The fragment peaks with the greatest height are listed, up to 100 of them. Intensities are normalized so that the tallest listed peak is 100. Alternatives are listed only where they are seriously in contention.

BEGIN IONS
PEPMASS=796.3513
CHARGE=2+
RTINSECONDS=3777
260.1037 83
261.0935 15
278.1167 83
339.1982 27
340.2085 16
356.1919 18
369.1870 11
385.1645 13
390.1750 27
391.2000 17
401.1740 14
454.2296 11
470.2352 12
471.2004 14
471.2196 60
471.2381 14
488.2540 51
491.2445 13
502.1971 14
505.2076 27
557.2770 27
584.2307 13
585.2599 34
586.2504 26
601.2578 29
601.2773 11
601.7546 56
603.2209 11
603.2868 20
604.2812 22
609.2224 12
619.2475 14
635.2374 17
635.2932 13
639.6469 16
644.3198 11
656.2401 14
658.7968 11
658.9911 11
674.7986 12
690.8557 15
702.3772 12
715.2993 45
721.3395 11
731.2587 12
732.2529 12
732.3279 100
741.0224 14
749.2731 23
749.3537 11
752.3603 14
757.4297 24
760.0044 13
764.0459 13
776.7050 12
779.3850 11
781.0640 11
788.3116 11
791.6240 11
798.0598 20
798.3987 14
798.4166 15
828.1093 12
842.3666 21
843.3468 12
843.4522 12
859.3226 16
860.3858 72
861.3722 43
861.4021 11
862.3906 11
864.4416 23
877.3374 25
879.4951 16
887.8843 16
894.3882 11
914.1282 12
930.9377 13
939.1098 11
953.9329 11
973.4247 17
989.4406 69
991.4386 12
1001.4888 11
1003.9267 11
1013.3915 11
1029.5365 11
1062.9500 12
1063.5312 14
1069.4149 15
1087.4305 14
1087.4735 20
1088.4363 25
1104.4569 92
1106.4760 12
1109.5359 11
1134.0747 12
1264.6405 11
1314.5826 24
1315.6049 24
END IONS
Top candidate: NLQDNFQEDPIQM (0.99)
Elemental formula: C67H102N18O25S; Calculated monoisotopic mass: 1590.6984 Da; Explained intensity: 42%; Source protein: Signal transducer and activator of transcription 1-alpha/beta (STAT1, P42224); Protein positions: 89-101; Protein's organism: Homo sapiens; Precursor neutral mass: 1590.688 Da; Order not shown by the fragments: N1-Q3, Q12-M13
Peak labels: b6 (732.3279); b9 (1104.4569); y2-18 (260.1037); y2 (278.1167); b7 (860.3858); b8 (989.4406); b4 (471.2196); y4 (488.2540); b6-17 (715.2993); b5 (585.2599); NFQ internal (390.1750); y5-17 (586.2504); b11 (1314.5826); b7-18 (842.3666); y5 (603.2868); b3 (356.1919); y3 (391.2000); y2-17 (261.0935); b9-17 (1087.4305); DPIQ internal (454.2296)

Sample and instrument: organism=Homo sapiens. Sample details: material: esophagogastric junction tissue. The protein sample was treated with trypsin for digestion. The instrument in this experiment was autoflex.